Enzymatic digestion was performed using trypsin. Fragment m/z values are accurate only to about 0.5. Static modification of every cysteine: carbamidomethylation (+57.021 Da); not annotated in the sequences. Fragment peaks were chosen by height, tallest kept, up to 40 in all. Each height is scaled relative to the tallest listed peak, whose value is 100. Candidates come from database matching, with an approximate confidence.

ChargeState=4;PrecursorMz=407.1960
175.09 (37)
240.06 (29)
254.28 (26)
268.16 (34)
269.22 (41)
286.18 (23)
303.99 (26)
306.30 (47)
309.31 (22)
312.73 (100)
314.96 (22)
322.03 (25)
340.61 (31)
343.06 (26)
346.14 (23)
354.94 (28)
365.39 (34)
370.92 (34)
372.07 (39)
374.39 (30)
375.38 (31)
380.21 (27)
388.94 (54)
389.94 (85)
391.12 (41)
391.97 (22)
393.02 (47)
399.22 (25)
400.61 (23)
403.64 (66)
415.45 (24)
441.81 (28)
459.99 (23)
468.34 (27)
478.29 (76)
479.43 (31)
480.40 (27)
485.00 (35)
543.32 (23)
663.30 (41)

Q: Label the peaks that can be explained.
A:
175.09,y1
286.18,b2
303.99,y2 or y5++
322.03,b8+++
400.61,y7++
441.81,b12+++ or y12-H2O+++
478.29,y4
479.43,y4 isotope
543.32,b4
663.30,y6

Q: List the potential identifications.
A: EREKPEGHGQSSER, firm